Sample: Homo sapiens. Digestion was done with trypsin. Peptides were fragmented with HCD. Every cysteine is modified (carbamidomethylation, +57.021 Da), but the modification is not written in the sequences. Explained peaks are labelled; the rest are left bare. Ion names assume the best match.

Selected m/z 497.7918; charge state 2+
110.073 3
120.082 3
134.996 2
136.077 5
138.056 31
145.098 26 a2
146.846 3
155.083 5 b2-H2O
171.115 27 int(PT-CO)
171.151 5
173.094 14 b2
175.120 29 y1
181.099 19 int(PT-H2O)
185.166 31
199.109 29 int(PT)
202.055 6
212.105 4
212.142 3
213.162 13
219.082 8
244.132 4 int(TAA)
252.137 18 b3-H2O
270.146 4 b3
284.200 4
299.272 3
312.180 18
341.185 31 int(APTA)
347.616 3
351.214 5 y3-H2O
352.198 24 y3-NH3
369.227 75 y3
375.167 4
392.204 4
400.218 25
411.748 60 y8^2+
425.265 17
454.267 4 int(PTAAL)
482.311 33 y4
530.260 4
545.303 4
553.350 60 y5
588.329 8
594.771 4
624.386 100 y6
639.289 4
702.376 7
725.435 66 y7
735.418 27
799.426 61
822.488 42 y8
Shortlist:
  TAPTAALPPR | very high, 99%
Modifications: none; Calculated mass: 993.5607 Da; Mass error: +8.4 ppm; Matched intensity: 68%; Bonds covered: 7 of 9; Precursor neutral mass: 993.569 Da; Stretches of unproven order: T1-A2